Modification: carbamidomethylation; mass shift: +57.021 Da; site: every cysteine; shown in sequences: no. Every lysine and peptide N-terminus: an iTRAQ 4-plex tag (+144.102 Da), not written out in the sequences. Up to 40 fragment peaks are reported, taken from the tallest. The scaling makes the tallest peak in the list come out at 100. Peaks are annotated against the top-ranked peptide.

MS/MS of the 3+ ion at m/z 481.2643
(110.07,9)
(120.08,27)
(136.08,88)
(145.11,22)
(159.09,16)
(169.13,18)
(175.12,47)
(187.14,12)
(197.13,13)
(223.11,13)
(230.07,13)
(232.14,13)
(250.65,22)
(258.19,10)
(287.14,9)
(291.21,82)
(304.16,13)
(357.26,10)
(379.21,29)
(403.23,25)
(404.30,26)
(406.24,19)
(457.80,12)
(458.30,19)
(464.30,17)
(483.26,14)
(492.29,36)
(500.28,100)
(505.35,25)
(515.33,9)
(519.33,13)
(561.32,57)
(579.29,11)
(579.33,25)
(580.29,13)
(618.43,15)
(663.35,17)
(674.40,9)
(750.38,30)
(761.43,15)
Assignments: 175.12 is y1, 304.16 is y2, 403.23 is y3, 500.28 is y4, 250.65 is y4(2+), 663.35 is y5, 750.38 is y6, 232.14 is b1, 379.21 is b2, 492.29 is b3, 579.33 is b4, 287.14 is y2-17, 483.26 is y4-17, 561.32 is b4-18, 674.40 is b5-18, 761.43 is b6-18, 464.30 is a3, 169.13 is internal PV-28, 197.13 is internal PV, 120.08 is Imm-F, 136.08 is Imm-Y, 145.11 is intact tag
Ranked matches:
1. SFLSISYPVER (prob. 99%)
Mods: only the fixed ones | Theoretical neutral mass: 1440.7735 Da | Precursor mass error: -1.7 ppm | Bond coverage: 10 of 10 | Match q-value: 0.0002 | Protein match: Actin-related protein T3 (Actrt3, Q8BXF8) | Residues: 60-70

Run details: Taxon: Mus musculus. The sample: material: sperm; itraq mix: Cmtm4 knockout and wild type. The proteins were cleaved with trypsin. Instrument for these spectra: Q Exactive.